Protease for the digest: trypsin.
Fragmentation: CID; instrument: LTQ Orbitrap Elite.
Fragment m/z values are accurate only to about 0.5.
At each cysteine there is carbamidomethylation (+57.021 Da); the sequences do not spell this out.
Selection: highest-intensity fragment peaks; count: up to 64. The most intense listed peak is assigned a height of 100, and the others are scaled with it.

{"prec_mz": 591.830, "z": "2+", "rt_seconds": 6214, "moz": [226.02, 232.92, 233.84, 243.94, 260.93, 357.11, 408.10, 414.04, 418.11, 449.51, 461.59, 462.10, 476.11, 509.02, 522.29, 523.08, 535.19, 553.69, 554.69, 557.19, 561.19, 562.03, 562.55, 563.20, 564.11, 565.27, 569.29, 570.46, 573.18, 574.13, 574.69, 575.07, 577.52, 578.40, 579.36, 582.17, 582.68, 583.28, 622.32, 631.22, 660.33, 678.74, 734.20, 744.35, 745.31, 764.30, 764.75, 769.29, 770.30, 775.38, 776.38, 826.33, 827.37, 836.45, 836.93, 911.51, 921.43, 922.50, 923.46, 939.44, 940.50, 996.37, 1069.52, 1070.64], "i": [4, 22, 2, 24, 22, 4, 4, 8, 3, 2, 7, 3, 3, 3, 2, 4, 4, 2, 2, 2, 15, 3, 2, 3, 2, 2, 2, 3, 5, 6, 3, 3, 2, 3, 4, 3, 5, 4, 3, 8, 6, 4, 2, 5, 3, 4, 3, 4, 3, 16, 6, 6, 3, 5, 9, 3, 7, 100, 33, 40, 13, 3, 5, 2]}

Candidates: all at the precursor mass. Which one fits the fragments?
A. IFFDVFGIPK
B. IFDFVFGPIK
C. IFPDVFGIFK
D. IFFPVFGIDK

Option: A; peptide: IFFDVFGIPK.

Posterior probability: 0.99
Ions assigned:
232.92 a(2)
243.94 y(2)
260.93 b(2)
357.11 y(3)
408.10 b(3)
523.08 b(4)
561.19 y(5)
562.03 y(5) M+1
622.32 b(5)
660.33 y(6)
769.29 b(6)
775.38 y(7)
776.38 y(7) M+1
826.33 b(7)
827.37 b(7) M+1
921.43 b(8)-H2O
922.50 y(8)
923.46 y(8) M+1
939.44 b(8)
940.50 b(8) M+1
1069.52 y(9)
1070.64 y(9) M+1